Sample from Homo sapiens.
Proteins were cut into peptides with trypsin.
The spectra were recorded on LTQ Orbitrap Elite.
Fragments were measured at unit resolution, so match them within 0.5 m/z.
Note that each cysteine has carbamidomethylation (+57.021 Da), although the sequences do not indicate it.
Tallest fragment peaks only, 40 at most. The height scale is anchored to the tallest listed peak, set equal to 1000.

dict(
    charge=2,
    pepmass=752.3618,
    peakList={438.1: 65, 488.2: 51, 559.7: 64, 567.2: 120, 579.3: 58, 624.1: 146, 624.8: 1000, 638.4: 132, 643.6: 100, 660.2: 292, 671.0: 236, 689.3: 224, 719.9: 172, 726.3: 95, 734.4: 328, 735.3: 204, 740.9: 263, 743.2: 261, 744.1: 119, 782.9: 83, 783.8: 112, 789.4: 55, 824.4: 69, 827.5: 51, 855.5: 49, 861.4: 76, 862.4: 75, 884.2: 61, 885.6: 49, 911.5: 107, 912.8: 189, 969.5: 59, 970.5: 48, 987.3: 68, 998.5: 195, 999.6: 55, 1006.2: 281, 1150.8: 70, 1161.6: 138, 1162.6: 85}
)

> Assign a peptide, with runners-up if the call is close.
AASIYSSWAEEQR[Label:13C(6)], probability 0.99

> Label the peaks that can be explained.
b5-H2O: 488.2
y4: 567.2
y5: 638.4
p-H2O++: 743.2
y6: 824.4
y7: 911.5
y8: 998.5
y8 isotope: 999.6
y9: 1161.6
y9 isotope: 1162.6

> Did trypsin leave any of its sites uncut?
None.

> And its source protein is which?
Golgi-specific brefeldin A-resistance guanine nucleotide exchange factor 1 (GBF1, Q92538), residues 1510 to 1522.

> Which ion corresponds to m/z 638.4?
It is y5 at m/z 638.4: the last 5 residues (AEEQR), charge 1+.

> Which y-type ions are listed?
y4, y5, y6, y7, y8 and y9.